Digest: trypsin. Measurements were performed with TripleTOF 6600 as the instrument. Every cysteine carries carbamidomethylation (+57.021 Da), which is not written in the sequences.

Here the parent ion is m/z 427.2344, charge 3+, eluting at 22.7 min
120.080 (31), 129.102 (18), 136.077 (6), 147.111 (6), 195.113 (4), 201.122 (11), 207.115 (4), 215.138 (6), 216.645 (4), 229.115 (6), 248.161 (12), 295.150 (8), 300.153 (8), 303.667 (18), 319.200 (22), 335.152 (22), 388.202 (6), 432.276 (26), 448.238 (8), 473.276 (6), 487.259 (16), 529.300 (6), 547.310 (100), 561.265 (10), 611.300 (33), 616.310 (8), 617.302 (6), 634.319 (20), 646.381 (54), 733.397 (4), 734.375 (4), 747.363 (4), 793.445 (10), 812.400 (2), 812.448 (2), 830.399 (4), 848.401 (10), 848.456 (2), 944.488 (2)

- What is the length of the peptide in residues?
  The peptide has 11 residues.

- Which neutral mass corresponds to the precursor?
  Taking the proton mass 1.00728 off the m/z and then multiplying by 3 gives 1278.681 Da.

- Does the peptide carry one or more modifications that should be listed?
  Negative.

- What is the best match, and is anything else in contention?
  TKQEFVDLATK 99%

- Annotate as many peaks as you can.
  y5 = 547.310, y6 = 646.381, immonium F = 120.080, y4 = 432.276, y3 = 319.200, b5 = 634.319, y1-H2O = 129.102, b4 = 487.259, y2 = 248.161, y7 = 793.445, b7 = 848.401, b5-H2O = 616.310, y1 = 147.111, y5-H2O = 529.300, b5-NH3 = 617.302, y4(2+) = 216.645, b6 = 733.397, b7-H2O = 830.399, b8-NH3 = 944.488

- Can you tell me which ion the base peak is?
  The signal at m/z 547.310 is annotated y5: the last 5 residues (DLATK), charge 1+.